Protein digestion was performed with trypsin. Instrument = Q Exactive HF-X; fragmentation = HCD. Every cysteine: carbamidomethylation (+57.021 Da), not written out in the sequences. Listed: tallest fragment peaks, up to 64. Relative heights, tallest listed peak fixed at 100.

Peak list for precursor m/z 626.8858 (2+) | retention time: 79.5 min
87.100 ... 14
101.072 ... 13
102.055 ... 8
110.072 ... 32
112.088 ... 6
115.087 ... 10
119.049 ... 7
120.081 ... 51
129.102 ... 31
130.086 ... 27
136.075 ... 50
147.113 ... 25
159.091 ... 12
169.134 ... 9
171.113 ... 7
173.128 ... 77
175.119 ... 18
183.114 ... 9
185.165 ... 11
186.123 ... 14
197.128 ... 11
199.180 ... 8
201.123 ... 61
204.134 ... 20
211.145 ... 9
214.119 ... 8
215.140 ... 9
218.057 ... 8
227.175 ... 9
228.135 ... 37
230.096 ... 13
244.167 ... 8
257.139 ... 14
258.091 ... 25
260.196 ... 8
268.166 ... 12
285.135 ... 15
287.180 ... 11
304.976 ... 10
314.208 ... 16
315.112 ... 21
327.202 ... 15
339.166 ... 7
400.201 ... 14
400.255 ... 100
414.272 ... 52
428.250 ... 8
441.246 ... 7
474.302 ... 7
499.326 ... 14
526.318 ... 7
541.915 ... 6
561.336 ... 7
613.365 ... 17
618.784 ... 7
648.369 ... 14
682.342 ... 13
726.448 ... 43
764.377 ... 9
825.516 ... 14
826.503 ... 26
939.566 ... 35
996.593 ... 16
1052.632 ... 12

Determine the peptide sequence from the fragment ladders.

Precursor: m/z 626.8858; charge: 2+; neutral mass: 1251.757 Da.

We read the y series from the C-terminus, starting from water plus a proton (19.018):
y1 147.113: +128.095 = K
y2 204.134: +57.021 = G
y4 400.255: +196.121 = tentatively P + V, order unknown
y5 499.326: +99.071 = V
y6 613.365: +114.039 = N
y7 726.448: +113.083 = L/I
y8 825.516: +99.068 = V
y9 939.566: +114.050 = N
y10 1052.632: +113.066 = L/I
Remaining mass between the last y ion and MH+: 200.13 = tentatively L/I + S, or T + V, order unknown

b ions, from the N-terminus, starting at a proton (1.007):
b2 201.123: +200.116 = tentatively L/I + S, or T + V, order unknown
b3 314.208: +113.085 = L/I
b4 428.250: +114.042 = N

Putting the steps together: <gap 200.116>LNVLNV<gap 196.121>GK. This is not a full sequence. Any L could be I.

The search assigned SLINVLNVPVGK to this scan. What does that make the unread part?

Gap 200.116 -> SL (200.116)
Gap 196.121 -> PV (196.121)
Whole peptide: calculated 1251.755 Da, measured 1251.757.

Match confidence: confident
Ion assignments: [(129.102, "y1-H2O"), (130.086, "y1-NH3"), (147.113, "y1"), (173.128, "a2"), (183.114, "b2-H2O"), (186.123, "y2-H2O"), (201.123, "b2"), (204.134, "y2"), (314.208, "b3"), (327.202, "int(INV)"), (400.255, "y4"), (428.250, "b4"), (441.246, "int(NVLN)"), (499.326, "y5"), (613.365, "y6"), (726.448, "y7"), (825.516, "y8"), (939.566, "y9"), (1052.632, "y10")]